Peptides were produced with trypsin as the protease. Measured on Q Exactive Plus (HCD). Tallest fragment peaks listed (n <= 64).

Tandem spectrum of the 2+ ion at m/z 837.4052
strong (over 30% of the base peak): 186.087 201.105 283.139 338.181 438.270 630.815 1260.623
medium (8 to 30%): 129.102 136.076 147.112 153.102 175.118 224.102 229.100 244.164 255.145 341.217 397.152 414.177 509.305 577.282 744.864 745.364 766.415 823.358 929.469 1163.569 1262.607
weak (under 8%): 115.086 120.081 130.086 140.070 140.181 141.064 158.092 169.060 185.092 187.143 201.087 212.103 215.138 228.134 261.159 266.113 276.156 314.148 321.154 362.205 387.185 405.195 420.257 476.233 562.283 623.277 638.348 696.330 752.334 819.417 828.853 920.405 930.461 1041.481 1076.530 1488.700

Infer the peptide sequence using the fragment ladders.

Precursor neutral mass is 1672.796 Da (m/z 837.4052, charge state 2+).

Beginning at water plus a proton (19.018), read the y ions from the C-terminus:
y1 147.112: +128.094 = K
y2 244.164: +97.052 = P
y3 341.217: +97.053 = P
y4 438.270: +97.053 = P
y5 509.305: +71.035 = A
y6 638.348: +129.043 = E
y8 929.469: +291.121 = a mass that would fit Q + Y
y9 1076.530: +147.061 = F
y10 1163.569: +87.039 = S
y11 1260.623: +97.054 = P
The last y ion falls 413.18 short of MH+, which corresponds to an unread stretch

Here is the b series, read from the N-terminus and starting from a proton (1.007):
b2 186.087: +185.080 = a mass that would fit A + N, or G + Q
b3 283.139: +97.052 = P
b4 414.177: +131.038 = M

Together the steps give {185.080}PMPSF{291.121}EAPPPK, with each open stretch written as its mass.

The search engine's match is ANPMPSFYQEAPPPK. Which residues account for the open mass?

185.080: AN, 185.080 by calculation
291.121: YQ, 291.122 by calculation
The peptide's calculated mass is 1672.792 Da.

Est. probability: 99%
Fragment matches:
- 147.112: y1
- 244.164: y2
- 341.217: y3
- 438.270: y4
- 509.305: y5
- 638.348: y6
- 929.469: y8
- 1076.530: y9
- 1163.569: y10
- 1260.623: y11
- 630.815: y11^2
- 696.330: y12^2
- 744.864: y13^2
- 186.087: b2
- 283.139: b3
- 414.177: b4
- 129.102: y1-H2O
- 130.086: y1-NH3
- 420.257: y4-H2O
- 169.060: b2-NH3
- 266.113: b3-NH3
- 397.152: b4-NH3
- 158.092: a2
- 255.145: a3
- 185.092: internal PS
- 201.087: internal EA
- 201.105: internal PM-CO
- 212.103: internal NP
- 229.100: internal PM
- 623.277: internal PSFYQ
- 120.081: Imm-F
- 136.076: Imm-Y
- 745.364: y13^2 13C